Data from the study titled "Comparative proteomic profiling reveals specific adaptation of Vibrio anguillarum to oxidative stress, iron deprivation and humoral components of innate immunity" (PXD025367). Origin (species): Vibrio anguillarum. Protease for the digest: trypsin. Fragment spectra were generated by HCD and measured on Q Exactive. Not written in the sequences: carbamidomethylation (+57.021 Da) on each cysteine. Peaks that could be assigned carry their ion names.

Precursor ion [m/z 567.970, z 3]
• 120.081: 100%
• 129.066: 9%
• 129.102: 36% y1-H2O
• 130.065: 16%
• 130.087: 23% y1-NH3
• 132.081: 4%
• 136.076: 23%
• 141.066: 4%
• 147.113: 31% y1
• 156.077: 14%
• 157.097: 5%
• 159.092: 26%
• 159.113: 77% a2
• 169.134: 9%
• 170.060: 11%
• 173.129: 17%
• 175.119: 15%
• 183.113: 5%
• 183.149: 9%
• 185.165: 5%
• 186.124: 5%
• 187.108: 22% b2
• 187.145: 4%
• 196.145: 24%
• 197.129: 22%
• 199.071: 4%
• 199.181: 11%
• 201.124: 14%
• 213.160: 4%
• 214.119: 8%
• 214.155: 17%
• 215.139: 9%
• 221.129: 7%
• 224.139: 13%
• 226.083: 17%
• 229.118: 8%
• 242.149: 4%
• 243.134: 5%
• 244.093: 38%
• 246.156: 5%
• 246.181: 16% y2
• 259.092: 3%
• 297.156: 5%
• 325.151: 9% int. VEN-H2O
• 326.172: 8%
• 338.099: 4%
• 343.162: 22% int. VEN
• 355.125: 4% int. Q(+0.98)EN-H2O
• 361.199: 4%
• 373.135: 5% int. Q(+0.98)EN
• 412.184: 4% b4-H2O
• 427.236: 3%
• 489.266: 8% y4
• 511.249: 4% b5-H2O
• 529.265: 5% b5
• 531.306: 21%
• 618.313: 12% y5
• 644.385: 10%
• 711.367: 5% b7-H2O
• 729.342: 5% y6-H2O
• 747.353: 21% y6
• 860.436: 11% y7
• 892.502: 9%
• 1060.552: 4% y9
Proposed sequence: SVENVLSLIQ(+0.98)ENEVK (almost certain, 99%)
PTMs: deamidation on Q10
Chemical formula: C73H124N18O28
Calculated mass: 1700.8832 Da
Cleavages seen: 9 of 14
Residues the ladder does not order: S1-V2, E3-V5, S7-L8, N12-E13